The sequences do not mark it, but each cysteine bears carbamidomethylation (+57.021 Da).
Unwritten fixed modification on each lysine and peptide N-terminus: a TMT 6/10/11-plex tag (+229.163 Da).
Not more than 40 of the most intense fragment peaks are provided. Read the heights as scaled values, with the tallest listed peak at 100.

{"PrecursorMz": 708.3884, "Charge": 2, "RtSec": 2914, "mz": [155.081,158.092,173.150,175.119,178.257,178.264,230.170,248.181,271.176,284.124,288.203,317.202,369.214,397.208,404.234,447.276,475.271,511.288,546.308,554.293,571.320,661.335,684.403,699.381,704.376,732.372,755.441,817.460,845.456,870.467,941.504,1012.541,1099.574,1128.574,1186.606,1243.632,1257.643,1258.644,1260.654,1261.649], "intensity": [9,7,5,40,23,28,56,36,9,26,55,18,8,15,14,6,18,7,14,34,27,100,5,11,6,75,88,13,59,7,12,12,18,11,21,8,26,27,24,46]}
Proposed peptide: SSAADALPGELR, 0.99
Calculated monoisotopic mass: 1414.7619 Da; Precursor mass error: +0.2 ppm; Share of listed intensity explained: 75%; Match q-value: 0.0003; Organism: Cricetulus griseus; Neutral mass: 1414.762 Da; Order taken from the database: P8-E10
Annotated peaks: 155.081 is PG internal, 158.092 is y_1-NH3+, 175.119 is y_1+, 230.170 is tag ion, 271.176 is y_2-NH3+, 284.124 is PGE internal, 288.203 is y_2+, 317.202 is b_1+, 397.208 is DALP internal, 404.234 is b_2+, 447.276 is a_3+, 475.271 is b_3+, 546.308 is b_4+, 554.293 is y_5-NH3+, 571.320 is y_5+, 661.335 is b_5+, 684.403 is y_6+, 699.381 is p-H2O++, 704.376 is a_6+, 732.372 is b_6+, 755.441 is y_7+, 817.460 is a_7+, 845.456 is b_7+, 870.467 is y_8+, 941.504 is y_9+, 1012.541 is y_10+, 1099.574 is y_11+, 1128.574 is b_10+

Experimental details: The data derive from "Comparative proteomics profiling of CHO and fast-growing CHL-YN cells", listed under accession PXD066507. The sample was prepared from Cricetulus griseus. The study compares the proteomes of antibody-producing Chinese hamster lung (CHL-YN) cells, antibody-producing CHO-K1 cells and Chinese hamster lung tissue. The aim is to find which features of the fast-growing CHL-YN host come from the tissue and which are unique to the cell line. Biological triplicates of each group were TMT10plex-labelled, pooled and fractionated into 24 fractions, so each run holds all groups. Sample details: tmt channels: CHO-K1-IgG cells, CHL-YN-IgG cells, lung tissue (triplicates); fraction: 23. Protein cleavage by trypsin. The measurements used Orbitrap Fusion Lumos as the mass spectrometer and HCD for fragmentation.